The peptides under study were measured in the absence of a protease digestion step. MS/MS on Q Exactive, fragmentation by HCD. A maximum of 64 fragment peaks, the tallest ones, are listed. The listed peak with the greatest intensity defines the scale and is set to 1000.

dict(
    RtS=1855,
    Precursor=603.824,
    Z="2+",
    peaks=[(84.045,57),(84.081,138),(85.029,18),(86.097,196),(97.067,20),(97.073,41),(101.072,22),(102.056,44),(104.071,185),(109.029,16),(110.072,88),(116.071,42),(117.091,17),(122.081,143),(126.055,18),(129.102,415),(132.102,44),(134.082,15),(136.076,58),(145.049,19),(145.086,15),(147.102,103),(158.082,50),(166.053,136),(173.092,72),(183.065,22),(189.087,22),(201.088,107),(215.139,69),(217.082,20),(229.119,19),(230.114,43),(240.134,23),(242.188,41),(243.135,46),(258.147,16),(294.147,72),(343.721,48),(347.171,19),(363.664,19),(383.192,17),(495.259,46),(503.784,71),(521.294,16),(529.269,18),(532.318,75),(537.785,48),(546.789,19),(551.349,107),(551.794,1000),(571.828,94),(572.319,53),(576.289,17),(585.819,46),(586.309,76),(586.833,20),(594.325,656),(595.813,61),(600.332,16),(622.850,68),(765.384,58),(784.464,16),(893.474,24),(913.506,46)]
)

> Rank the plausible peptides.
AELKTQIEKM[+15.9949] (prob. 98%)

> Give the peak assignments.
86.097 -> immonium L/I, 84.081 -> immonium K-NH3, 166.053 -> y1, 201.088 -> b2, 571.828 -> precursor-CH4SO^2, 294.147 -> y2, 173.092 -> a2, 503.784 -> y8^2, 765.384 -> y6, 84.045 -> immonium E-H2O, 913.506 -> b8, 102.056 -> immonium E, 893.474 -> y7, 101.072 -> immonium Q, 383.192 -> y6^2, 784.464 -> b7, 521.294 -> b9^2, 600.332 -> y5-CH4SO

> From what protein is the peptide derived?
CAP-Gly domain-containing linker protein 1 (CLIP1, P30622), residues 657 to 666.